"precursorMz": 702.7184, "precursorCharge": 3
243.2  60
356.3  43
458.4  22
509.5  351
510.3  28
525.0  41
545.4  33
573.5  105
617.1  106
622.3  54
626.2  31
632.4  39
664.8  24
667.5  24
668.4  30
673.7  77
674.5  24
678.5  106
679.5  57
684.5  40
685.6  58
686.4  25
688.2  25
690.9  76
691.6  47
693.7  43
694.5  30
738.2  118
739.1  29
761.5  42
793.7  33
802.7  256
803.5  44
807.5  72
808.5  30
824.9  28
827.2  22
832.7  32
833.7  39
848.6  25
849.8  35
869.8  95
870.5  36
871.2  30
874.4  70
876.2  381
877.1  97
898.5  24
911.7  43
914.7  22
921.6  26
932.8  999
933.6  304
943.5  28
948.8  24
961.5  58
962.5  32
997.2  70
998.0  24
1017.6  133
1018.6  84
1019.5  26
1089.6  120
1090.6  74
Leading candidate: LELFEELSKPIEPSFVTK
Reliability: 99%
Alternatives: none
Mods: none
Theoretical neutral mass: 2105.1296 Da
Precursor mass error: +1.8 ppm
Bond coverage: 11 of 17
Observed mass: 2105.133 Da
Fragment assignments: 932.8 is y16++; 876.2 is y15++; 509.5 is y9++; 802.7 is y14++; 1017.6 is y9+; 1089.6 is b9+; 738.2 is y13++; 617.1 is y11++; 678.5 is y6+; 573.5 is y10++; 1018.6 is y9+ isotope; 1090.6 is b9+ isotope; 807.5 is y7+; 874.4 is b7+; 997.2 is y17++; 243.2 is b2+; 961.5 is b8+; 679.5 is y6+ isotope; 356.3 is b3+; 761.5 is b6+; 632.4 is b5+; 545.4 is b9++; 962.5 is b8+ isotope; 808.5 is y7+ isotope; 943.5 is b8-H2O+

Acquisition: The sample analysed here came from Magallana gigas. Sample conditions: material: gill mitochondria; extract: phosphoprotein-enriched mitochondrial proteins. The sample was digested using trypsin. Fragment masses are of low resolution, good to about 0.5 m/z.